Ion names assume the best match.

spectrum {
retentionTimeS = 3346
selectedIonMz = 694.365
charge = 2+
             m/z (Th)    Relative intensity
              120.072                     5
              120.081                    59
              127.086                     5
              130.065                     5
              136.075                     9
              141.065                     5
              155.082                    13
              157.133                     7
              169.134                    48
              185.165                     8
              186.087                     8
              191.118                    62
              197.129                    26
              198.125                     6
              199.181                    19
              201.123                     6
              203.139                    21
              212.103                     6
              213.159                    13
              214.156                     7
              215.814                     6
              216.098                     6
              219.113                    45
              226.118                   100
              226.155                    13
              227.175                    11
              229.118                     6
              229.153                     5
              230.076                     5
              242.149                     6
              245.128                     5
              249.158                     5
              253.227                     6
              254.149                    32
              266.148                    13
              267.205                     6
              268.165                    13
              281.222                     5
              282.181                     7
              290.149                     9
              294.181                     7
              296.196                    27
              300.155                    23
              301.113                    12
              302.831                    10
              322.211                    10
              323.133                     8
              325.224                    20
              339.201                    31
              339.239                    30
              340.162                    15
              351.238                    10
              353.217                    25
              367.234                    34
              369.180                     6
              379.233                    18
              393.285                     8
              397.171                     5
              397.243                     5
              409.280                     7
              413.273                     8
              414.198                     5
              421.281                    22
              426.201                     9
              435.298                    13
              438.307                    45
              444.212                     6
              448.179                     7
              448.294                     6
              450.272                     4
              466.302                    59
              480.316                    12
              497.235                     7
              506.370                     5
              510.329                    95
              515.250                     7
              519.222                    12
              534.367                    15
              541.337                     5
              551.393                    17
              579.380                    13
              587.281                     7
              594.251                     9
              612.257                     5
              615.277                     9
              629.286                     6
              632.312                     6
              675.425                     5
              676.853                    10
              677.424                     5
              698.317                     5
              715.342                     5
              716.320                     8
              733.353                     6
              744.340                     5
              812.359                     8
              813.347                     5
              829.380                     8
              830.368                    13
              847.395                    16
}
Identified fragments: 203.139 -> y2 | 541.337 -> y5 | 219.113 -> b2 | 290.149 -> b3 | 519.222 -> b5 | 632.312 -> b6 | 733.353 -> b7 | 847.395 -> b8 | 615.277 -> b6-NH3 | 715.342 -> b7-H2O | 716.320 -> b7-NH3 | 829.380 -> b8-H2O | 830.368 -> b8-NH3 | 191.118 -> a2 | 120.081 -> immonium F
Sequence: AFANDLTNPQLIA (confidence 0.85)
Modifications: none
Formula: C62H98N16O20
Calculated mass: 1386.7143 Da
Explained intensity: 19%
Precursor neutral mass: 1386.715 Da
Specificity: one end was not made by the enzyme
Residues whose order the peaks leave open: A1-F2, N4-D5, P9-L11, I12-A13

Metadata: Recorded for this sample: material: conidial surface peptides (trypsin shaving); medium: potato dextrose agar. Protein cleavage by trypsin. Run on Q Exactive HF.